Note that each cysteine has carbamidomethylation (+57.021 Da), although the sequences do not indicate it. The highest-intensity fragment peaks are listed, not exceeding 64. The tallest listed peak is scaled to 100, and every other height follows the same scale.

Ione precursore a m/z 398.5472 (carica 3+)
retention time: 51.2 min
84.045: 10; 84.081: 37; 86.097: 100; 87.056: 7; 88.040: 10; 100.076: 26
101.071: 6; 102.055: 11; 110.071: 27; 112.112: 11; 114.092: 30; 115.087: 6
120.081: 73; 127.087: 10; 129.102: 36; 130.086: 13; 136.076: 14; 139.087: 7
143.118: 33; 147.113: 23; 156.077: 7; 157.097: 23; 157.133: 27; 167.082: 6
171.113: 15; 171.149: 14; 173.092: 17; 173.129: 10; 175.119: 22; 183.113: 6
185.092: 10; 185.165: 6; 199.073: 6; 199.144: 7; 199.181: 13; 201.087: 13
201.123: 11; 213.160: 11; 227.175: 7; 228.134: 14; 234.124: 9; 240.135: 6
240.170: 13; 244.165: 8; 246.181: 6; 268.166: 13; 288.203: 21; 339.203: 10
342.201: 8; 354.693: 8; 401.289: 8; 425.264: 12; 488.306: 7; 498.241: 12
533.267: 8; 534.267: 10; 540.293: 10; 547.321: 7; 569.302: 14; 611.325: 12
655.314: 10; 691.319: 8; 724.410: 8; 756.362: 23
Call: [Delta:H(2)C(2)]-LQAVTDDHIR (confidence 85%)
Modified residues: an acetaldehyde adduct on the N-terminus
Calculated mass: 1192.6200 Da
Explained intensity: 30%
Bonds covered: 8 of 9
Protein: Flavin reductase (NADPH) (BLVRB, P30043)
Species: Homo sapiens
Peak labels:
84.045: 10 "immonium Q-NH3"; 84.081: 37 "?"; 86.097: 100 "immonium L/I"; 87.056: 7 "?"; 88.040: 10 "immonium D"; 100.076: 26 "?"
101.071: 6 "immonium Q"; 102.055: 11 "?"; 110.071: 27 "immonium H"; 112.112: 11 "a1"; 114.092: 30 "?"; 115.087: 6 "?"
120.081: 73 "?"; 127.087: 10 "?"; 129.102: 36 "?"; 130.086: 13 "?"; 136.076: 14 "?"; 139.087: 7 "?"
143.118: 33 "?"; 147.113: 23 "?"; 156.077: 7 "?"; 157.097: 23 "?"; 157.133: 27 "?"; 167.082: 6 "?"
171.113: 15 "?"; 171.149: 14 "?"; 173.092: 17 "?"; 173.129: 10 "?"; 175.119: 22 "y1"; 183.113: 6 "?"
185.092: 10 "?"; 185.165: 6 "?"; 199.073: 6 "?"; 199.144: 7 "?"; 199.181: 13 "?"; 201.087: 13 "?"
201.123: 11 "?"; 213.160: 11 "?"; 227.175: 7 "?"; 228.134: 14 "?"; 234.124: 9 "?"; 240.135: 6 "?"
240.170: 13 "a2"; 244.165: 8 "?"; 246.181: 6 "?"; 268.166: 13 "b2"; 288.203: 21 "y2"; 339.203: 10 "b3"
342.201: 8 "?"; 354.693: 8 "?"; 401.289: 8 "?"; 425.264: 12 "y3"; 488.306: 7 "?"; 498.241: 12 "?"
533.267: 8 "?"; 534.267: 10 "?"; 540.293: 10 "y4"; 547.321: 7 "?"; 569.302: 14 "?"; 611.325: 12 "?"
655.314: 10 "y5"; 691.319: 8 "?"; 724.410: 8 "?"; 756.362: 23 "y6"

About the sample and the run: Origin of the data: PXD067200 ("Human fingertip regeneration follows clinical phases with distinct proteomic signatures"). Sample species: Homo sapiens. Conditions of this sample: material: wound fluid; clinical group: fingertip amputation wound; treatment: silicone finger cap. The peptides result from digestion with trypsin. The measurements were made on Q Exactive HF.